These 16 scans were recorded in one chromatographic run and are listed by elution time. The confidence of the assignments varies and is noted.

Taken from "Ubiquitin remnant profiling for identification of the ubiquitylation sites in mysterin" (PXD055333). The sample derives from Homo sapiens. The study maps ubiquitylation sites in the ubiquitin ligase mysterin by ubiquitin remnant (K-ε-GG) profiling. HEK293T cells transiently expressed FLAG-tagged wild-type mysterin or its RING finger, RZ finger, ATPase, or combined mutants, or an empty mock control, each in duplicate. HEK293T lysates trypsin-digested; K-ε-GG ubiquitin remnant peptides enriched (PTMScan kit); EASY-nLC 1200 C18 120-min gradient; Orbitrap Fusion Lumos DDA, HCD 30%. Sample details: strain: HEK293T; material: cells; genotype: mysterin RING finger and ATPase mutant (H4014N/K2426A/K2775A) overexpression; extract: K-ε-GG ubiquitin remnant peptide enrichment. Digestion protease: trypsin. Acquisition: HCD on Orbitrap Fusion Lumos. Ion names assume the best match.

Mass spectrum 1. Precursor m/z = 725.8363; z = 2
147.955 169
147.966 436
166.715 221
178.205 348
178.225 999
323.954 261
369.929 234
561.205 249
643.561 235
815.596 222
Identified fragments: no ion series assigned
Best candidate: no peptide assigned

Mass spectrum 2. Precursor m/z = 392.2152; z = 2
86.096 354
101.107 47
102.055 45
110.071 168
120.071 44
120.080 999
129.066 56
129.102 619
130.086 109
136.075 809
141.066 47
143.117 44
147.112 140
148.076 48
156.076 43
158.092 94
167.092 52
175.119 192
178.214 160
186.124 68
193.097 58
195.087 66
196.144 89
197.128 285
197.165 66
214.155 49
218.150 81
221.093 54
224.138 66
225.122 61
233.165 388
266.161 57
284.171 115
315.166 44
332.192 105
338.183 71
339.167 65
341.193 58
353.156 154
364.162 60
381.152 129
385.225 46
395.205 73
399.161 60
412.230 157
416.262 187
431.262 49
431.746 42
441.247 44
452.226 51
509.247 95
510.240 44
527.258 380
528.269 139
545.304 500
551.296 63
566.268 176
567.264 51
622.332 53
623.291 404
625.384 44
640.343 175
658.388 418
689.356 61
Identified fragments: no ion series assigned
Best candidate: unknown

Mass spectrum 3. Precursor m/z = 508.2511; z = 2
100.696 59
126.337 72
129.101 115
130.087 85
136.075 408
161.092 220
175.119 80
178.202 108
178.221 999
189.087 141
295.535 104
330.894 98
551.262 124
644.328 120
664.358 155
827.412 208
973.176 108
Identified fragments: 551.262 y5, 664.358 y6 +I, 827.412 y7 +Y, 189.087 b2 +ST, 129.101 y1-H2O, 130.087 y1-NH3, 161.092 a2, 136.075 imm. Y
Best candidate: STYIESSTK
Match confidence: 90%
Theoretical neutral mass: 1014.4870 Da

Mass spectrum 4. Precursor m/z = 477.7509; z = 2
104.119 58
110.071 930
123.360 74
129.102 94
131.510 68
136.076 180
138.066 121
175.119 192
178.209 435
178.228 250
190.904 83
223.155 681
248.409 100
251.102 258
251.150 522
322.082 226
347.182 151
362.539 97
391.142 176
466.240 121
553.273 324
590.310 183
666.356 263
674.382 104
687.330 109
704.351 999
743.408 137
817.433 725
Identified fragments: 175.119 y1 +R, 590.310 y5, 704.351 y6 +N, 817.433 y7 +L, 251.150 b2 +HL, 687.330 y6-NH3, 347.182 b3-H2O, 223.155 a2, 110.071 imm. H
Best candidate: HLNLGMNR
Match confidence: 85%
Other candidates: something unlisted 15%
Theoretical neutral mass: 953.4865 Da

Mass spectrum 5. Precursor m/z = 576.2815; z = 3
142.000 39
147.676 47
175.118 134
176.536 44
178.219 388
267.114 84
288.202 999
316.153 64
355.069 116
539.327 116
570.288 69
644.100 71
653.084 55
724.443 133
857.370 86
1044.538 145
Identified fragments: 175.118 y1 +R, 288.202 y2 +I, 570.288 y10^2
Best candidate: WWQSENGLDHVSIR
Match confidence: 60%
Other candidates: something unlisted 40%

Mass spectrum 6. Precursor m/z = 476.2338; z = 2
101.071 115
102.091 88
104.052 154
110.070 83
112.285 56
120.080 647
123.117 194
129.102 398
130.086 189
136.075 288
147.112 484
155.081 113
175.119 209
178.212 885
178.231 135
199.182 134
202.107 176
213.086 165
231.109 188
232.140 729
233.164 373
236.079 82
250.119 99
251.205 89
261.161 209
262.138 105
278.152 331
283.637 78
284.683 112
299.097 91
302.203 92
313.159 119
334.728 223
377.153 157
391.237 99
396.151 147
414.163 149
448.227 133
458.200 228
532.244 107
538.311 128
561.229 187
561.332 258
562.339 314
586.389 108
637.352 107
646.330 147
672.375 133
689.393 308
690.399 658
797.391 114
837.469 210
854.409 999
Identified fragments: no ion series assigned
Best candidate: unassigned

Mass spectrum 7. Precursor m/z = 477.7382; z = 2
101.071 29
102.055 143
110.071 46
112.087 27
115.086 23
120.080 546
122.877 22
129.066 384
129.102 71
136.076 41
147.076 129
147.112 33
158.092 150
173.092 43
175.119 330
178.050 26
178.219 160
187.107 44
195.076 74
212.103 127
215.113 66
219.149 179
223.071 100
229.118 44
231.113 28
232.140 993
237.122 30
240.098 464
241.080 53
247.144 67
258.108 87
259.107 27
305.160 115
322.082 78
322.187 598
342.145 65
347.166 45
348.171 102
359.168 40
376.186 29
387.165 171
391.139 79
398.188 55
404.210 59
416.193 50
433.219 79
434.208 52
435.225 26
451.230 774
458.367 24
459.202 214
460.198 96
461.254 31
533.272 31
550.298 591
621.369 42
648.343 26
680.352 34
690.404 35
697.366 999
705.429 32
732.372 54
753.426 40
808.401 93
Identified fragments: 175.119 y1 +R, 322.187 y2 +F, 451.230 y3 +E, 550.298 y4 +V, 697.366 y5 +F, 258.108 b2 +EQ, 158.092 y1-NH3, 305.160 y2-NH3, 433.219 y3-H2O, 533.272 y4-NH3, 808.401 y6-NH3, 404.210 y6-H2O^2, 240.098 b2-H2O, 241.080 b2-NH3, 387.165 b3-H2O, 102.055 a1, 219.149 int FV-CO, 229.118 int VE, 247.144 int FV, 376.186 int FVE, 101.071 imm. Q, 112.087 imm. R-NH3, 120.080 imm. F
Best candidate: EQFVEFR
Match confidence: 95%
Theoretical neutral mass: 953.4607 Da

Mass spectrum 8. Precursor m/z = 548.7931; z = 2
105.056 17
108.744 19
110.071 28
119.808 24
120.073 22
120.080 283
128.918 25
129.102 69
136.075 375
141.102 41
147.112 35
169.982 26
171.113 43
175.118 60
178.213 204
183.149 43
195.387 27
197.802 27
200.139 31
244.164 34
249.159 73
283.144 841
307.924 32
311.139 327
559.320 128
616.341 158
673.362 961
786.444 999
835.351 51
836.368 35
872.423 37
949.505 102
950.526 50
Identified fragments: no ion series assigned
Best candidate: unassigned

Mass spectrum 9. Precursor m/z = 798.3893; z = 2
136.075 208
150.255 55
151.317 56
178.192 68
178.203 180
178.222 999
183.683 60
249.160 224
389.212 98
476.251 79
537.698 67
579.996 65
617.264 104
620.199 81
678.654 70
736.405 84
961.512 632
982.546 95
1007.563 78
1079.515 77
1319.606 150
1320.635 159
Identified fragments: no ion series assigned
Best candidate: unassigned

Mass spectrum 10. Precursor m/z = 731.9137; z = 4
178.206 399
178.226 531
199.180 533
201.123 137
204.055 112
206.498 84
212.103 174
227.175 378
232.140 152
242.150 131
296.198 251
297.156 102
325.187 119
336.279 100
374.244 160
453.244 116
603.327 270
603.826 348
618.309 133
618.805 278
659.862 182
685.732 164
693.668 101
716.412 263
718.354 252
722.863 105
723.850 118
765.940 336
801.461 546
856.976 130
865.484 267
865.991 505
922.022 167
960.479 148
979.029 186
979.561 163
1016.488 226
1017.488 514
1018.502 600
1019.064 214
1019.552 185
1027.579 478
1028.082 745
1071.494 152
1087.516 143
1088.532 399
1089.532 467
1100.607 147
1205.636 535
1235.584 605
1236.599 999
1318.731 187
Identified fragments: no ion series assigned
Best candidate: no confident match

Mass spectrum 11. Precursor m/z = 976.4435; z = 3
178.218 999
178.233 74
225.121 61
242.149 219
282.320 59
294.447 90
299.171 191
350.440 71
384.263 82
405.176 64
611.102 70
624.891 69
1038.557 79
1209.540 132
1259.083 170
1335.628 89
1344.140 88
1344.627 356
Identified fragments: no ion series assigned
Best candidate: no reliable match

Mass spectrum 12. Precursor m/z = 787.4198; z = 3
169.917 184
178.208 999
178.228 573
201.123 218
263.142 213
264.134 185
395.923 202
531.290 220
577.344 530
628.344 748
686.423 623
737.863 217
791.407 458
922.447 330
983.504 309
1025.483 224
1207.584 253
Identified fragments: no ion series assigned
Best candidate: unassigned

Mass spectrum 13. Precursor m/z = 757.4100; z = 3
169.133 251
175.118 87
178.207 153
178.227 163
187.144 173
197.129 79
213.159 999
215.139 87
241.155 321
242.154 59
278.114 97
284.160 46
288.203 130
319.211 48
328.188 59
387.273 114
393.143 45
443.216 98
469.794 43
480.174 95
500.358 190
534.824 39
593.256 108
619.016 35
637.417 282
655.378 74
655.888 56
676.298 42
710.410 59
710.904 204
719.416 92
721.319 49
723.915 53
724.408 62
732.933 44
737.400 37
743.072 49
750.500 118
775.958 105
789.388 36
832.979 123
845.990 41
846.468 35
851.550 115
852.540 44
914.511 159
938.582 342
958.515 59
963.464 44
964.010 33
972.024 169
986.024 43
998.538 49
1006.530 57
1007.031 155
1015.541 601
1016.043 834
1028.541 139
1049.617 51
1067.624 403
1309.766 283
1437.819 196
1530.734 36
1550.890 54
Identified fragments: no ion series assigned
Best candidate: no confident match

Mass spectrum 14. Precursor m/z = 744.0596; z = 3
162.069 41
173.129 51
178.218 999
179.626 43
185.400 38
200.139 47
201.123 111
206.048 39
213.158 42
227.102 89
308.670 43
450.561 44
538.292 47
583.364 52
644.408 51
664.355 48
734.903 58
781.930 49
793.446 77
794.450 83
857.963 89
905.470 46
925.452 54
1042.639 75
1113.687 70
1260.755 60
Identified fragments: no ion series assigned
Best candidate: unidentified

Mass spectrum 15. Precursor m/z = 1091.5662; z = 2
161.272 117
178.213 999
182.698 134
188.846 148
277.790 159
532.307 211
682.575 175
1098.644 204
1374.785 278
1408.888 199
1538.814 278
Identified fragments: 532.307 y6, 1098.644 y12, 1374.785 y14 +FE
Best candidate: VSQMAQYFEPLTLAAVGAASK
Match confidence: 60%
Other candidates: something unlisted 40%

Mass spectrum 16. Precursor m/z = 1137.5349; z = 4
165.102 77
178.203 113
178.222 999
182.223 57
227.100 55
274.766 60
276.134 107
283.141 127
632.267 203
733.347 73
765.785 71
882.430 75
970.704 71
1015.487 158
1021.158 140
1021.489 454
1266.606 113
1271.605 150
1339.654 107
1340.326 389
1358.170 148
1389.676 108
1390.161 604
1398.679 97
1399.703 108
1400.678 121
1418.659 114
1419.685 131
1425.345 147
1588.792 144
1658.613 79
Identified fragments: no ion series assigned
Best candidate: none found